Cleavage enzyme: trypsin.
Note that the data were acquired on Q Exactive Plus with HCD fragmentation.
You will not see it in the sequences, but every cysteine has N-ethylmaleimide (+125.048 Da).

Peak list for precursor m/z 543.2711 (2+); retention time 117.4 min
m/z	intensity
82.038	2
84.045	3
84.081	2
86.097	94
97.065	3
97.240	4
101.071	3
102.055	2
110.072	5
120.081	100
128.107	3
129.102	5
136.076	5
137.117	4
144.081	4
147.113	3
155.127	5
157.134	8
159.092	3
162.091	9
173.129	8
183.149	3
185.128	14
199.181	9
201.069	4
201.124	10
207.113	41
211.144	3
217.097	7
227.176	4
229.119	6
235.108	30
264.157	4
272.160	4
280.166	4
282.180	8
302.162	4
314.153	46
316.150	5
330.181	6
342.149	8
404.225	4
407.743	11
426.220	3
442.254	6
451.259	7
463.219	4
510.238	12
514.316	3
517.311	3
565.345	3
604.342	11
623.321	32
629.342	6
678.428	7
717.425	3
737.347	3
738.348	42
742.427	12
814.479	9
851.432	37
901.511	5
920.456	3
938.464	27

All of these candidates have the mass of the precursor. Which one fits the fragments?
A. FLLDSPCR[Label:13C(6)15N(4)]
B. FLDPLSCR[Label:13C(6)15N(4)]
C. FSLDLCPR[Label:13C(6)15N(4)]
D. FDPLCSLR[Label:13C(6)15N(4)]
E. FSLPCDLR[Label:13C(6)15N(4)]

C - FSLDLCPR[Label:13C(6)15N(4)]. How many b and y ions does each candidate match? 3 for A, 2 for B, 10 for C, 2 for D and 6 for E.

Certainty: near certain, 99%
Ion assignments:
86.097	imm(L/I)
120.081	imm(F)
173.129	SL-CO internal
185.128	y1
201.124	SL internal
207.113	a2
217.097	b2-H2O
229.119	LD internal
235.108	b2
282.180	y2
314.153	LC-CO internal
316.150	SLD internal
330.181	b3-H2O
342.149	LC internal
426.220	y6++
463.219	b4
510.238	y3
623.321	y4
738.348	y5
851.432	y6
920.456	y7-H2O
938.464	y7